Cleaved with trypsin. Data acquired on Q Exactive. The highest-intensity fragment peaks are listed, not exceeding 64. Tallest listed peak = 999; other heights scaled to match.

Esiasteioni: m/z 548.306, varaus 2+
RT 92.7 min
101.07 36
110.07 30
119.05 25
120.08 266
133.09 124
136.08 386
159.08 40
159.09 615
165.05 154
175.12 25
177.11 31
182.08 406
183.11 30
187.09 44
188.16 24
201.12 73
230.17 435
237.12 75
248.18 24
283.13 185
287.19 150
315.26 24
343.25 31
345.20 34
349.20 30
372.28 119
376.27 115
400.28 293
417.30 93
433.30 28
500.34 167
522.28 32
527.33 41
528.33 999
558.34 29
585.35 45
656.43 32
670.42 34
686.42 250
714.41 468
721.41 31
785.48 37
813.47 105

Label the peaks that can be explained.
{"182.08": "y1 +Y", "283.13": "y2 +T", "287.19": "b1 +(tmt)-G", "400.28": "b2 +L", "528.33": "b3 +Q", "714.41": "b4 +W", "372.28": "a2", "500.34": "a3", "686.42": "a4", "183.11": "internal VT-18", "201.12": "internal VT", "101.07": "Q immonium", "136.08": "Y immonium", "159.09": "W immonium", "230.17": "intact tag"}

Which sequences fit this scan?
(tmt)-GLQWVTY (98%)

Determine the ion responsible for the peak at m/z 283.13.
The peak at m/z 283.13 is the ion y2, which here means the last 2 residues (TY), charge 1+.

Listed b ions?
b1, b2, b3 and b4.

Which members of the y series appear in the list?
y1 and y2.